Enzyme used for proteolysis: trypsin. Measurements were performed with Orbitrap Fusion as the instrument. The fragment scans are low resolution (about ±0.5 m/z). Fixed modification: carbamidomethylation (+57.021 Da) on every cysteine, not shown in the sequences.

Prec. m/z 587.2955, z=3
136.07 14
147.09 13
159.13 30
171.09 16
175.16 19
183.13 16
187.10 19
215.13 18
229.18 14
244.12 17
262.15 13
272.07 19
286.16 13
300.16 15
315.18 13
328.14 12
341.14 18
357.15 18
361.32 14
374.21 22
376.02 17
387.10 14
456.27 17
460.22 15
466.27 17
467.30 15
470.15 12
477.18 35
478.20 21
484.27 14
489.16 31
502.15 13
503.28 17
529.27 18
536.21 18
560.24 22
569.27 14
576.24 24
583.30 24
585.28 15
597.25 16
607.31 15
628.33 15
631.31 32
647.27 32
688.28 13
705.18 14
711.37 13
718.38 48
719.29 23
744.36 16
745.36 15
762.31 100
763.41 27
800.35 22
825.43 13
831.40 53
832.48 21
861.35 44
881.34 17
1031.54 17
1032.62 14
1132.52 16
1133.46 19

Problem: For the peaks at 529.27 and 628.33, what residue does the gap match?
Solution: The gap equals 99.06 and corresponds to valine (V), which has a residue mass of 99.07.

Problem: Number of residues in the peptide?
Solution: 17 residues.

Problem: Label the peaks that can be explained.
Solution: y1 at 147.09; y2-H2O at 244.12; y2 at 262.15; y3 at 376.02; y4 at 477.18; b5 at 529.27; y5 at 576.24; b6 at 628.33; y6 at 647.27; y7 at 762.31; y7 isotope at 763.41; b8 at 800.35; y8 at 861.35; b9-H2O at 881.34; y11 at 1132.52

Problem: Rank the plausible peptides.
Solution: ATQDLVDGVVDAVTNDK
Match probability: 99%

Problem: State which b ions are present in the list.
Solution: b5, b6 and b8.

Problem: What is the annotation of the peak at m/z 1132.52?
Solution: Peak at m/z 1132.52, assigned y11: the last 11 residues (DGVVDAVTNDK), charge 1+.